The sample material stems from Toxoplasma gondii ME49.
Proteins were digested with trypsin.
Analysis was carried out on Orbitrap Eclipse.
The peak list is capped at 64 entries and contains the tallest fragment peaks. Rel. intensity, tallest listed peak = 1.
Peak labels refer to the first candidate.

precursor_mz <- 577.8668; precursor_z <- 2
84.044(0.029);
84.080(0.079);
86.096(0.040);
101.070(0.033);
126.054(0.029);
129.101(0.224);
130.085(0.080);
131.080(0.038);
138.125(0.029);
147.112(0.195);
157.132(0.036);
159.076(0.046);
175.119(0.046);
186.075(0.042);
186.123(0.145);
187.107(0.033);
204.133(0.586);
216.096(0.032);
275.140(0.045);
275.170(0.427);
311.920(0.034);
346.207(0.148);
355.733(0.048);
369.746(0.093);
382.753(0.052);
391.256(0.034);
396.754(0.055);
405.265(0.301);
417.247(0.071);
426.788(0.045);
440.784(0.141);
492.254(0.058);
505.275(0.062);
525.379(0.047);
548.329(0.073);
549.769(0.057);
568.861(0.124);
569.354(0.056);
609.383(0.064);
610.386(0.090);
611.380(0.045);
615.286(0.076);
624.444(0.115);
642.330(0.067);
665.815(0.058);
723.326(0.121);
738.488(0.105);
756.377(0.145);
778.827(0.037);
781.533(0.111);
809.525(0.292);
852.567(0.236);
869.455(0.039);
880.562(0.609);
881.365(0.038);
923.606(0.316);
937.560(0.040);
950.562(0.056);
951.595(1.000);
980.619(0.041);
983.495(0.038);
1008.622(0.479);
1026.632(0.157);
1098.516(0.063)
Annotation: 147.112 (y1), 204.133 (y2), 275.170 (y3), 346.207 (y4), 417.247 (y5), 525.379 (b5), 624.444 (b6), 738.488 (b7), 369.746 (b7^2+), 809.525 (b8), 405.265 (b8^2+), 880.562 (b9), 440.784 (b9^2+), 951.595 (b10), 1008.622 (b11), 129.101 (y1-H2O), 130.085 (y1-NH3), 186.123 (y2-H2O), 187.107 (y2-NH3), 396.754 (b8-NH3^2+), 157.132 (a2), 781.533 (a8), 852.567 (a9), 923.606 (a10), 980.619 (a11), 568.861 (p-H2O^2+), 569.354 (p-NH3^2+), 84.080 (immonium K-NH3), 86.096 (immonium L/I)
Suggested sequence: ALVK(me3)AVNAAAGK
Estimated confidence: 0.85
Other candidates: -
Matched intensity: 76%
Backbone bonds with an ion: 7 of 11
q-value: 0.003
Source protein: Uncharacterized protein (TGME49_248740, S8G0I2)
Measured neutral mass: 1153.719 Da